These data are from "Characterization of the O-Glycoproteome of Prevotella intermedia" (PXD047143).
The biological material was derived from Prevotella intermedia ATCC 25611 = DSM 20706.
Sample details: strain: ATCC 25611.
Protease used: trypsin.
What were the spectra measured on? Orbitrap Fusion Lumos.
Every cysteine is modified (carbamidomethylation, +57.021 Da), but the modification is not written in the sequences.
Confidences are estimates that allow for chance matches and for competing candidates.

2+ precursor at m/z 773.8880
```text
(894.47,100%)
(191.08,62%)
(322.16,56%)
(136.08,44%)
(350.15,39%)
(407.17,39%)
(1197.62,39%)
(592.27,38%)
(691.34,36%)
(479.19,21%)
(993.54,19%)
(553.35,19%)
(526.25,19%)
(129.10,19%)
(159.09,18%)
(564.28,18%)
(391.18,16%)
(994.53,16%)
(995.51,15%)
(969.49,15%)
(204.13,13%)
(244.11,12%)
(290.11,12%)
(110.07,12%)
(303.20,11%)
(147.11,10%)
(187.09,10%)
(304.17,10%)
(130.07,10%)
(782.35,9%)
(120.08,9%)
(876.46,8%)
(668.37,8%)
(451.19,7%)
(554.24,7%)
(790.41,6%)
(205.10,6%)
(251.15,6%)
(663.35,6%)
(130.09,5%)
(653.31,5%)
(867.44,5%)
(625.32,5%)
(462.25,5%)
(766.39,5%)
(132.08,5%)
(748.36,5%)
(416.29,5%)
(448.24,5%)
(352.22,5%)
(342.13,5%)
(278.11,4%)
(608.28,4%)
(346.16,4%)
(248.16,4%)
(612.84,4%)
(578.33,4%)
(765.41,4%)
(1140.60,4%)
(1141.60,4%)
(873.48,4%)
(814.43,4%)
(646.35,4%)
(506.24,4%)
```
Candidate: YWGFVPEDHIVGK 99%
PTMs: none
Calculated mass: 1545.7616 Da
Precursor mass error: -0.1 ppm
Matched intensity: 71%
Bond coverage: 10 of 12
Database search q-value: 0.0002
Stretches of unproven order: Y1-W2, P6-E7
Fragment assignments: 110.07 immonium H, 120.08 immonium F, 129.10 y1-H2O+, 130.09 y1-NH3+, 136.08 immonium Y, 147.11 y1+, 159.09 immonium W, 204.13 y2+, 205.10 int. GF, 244.11 int. WG, 251.15 int. HI, 303.20 y3+, 304.17 int. GFV, 322.16 a2+, 342.13 int. PED, 350.15 b2+, 391.18 int. WGF, 407.17 b3+, 416.29 y4+, 479.19 int. PEDH, 526.25 a4+, 553.35 y5+, 554.24 b4+, 592.27 int. PEDHI, 625.32 a5+, 653.31 b5+, 668.37 y6+, 691.34 int. PEDHIV, 876.46 y8-H2O+, 894.47 y8+, 993.54 y9+, 1140.60 y10+, 1197.62 y11+